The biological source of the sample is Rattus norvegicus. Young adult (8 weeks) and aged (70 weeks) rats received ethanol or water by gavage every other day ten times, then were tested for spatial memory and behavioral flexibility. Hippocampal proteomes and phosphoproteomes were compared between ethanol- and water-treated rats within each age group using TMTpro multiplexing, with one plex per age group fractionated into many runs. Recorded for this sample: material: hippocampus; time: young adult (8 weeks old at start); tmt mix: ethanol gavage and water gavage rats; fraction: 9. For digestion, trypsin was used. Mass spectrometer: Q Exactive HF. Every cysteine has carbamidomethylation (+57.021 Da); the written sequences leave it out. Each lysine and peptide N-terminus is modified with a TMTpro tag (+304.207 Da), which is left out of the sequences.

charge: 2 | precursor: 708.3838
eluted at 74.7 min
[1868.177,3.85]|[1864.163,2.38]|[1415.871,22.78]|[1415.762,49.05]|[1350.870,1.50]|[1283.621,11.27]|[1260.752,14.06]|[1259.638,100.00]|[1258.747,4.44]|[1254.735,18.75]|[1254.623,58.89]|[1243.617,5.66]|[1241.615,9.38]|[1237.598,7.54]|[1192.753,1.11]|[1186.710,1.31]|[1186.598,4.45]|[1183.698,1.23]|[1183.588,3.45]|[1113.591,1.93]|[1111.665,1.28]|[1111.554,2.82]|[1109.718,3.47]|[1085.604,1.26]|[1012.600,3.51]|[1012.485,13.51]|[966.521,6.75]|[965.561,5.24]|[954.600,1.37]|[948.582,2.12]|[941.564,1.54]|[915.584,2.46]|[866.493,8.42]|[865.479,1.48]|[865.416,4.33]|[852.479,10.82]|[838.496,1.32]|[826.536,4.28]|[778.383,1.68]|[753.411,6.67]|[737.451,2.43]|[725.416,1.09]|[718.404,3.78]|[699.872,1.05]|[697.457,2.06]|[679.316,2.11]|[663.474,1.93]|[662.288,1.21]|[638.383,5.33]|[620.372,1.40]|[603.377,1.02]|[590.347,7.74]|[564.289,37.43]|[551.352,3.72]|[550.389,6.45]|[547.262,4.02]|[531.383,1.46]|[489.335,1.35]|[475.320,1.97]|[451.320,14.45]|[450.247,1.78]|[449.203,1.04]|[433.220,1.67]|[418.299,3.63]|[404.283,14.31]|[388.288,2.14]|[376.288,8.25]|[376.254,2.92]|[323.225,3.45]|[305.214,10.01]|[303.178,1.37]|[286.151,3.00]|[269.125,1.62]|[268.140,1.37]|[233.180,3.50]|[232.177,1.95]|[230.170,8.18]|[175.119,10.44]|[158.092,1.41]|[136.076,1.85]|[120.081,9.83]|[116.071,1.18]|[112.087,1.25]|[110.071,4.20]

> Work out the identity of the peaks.
ion	m/z
R-17 immonium	112.087
F immonium	120.081
y1-17	158.092
y1	175.119
y2-17	286.151
y2	303.178
tag ion	305.214
a1	376.288
b1	404.283
int(FSVN[Deamidated])	449.203
y3	450.247
y4-17	547.262
b2	551.352
y4	564.289
b3-18	620.372
b3	638.383
y5-17	662.288
y5	679.316
parent-17^2+	699.872
b4	737.451
y6	778.383
b5	852.479
y7	865.416
b6	966.521
y8	1012.485
b7	1113.591
parent	1415.762

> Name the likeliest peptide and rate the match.
VFSVN[Deamidated]NFQR
Posterior probability: 99%